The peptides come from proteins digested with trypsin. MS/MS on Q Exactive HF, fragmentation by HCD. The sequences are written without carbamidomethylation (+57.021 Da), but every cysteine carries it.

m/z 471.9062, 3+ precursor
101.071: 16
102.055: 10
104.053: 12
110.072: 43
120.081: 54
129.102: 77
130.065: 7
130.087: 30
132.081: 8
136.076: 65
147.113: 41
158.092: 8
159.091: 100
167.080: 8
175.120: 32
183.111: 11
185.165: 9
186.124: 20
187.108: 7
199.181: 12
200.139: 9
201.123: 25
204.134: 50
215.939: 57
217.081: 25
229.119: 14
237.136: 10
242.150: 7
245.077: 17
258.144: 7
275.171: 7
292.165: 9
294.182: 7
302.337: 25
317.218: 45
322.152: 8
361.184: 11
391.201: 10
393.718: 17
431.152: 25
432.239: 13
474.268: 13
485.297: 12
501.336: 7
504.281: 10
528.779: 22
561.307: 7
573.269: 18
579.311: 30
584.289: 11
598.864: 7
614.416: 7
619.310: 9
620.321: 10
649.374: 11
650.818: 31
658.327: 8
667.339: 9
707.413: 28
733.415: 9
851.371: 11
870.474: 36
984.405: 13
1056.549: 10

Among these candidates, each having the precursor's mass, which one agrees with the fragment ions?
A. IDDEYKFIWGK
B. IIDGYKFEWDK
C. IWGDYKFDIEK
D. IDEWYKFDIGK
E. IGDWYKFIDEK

IDEWYKFDIGK, choice D.

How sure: 99%
Assignments:
| m/z | ion |
|---|---|
| 102.055 | immonium E |
| 120.081 | immonium F |
| 129.102 | y1-H2O |
| 130.087 | y1-NH3 |
| 136.076 | immonium Y |
| 147.113 | y1 |
| 159.091 | immonium W |
| 186.124 | y2-H2O |
| 187.108 | y2-NH3 |
| 201.123 | a2 |
| 204.134 | y2 |
| 217.081 | int DE-CO |
| 229.119 | b2 |
| 245.077 | int DE |
| 292.165 | int YK |
| 317.218 | y3 |
| 391.201 | int KFD |
| 432.239 | y4 |
| 504.281 | int KFDI |
| 528.779 | y8(2+) |
| 561.307 | y5-H2O |
| 579.311 | y5 |
| 584.289 | y9-H2O(2+) |
| 650.818 | y10(2+) |
| 707.413 | y6 |
| 870.474 | y7 |
| 1056.549 | y8 |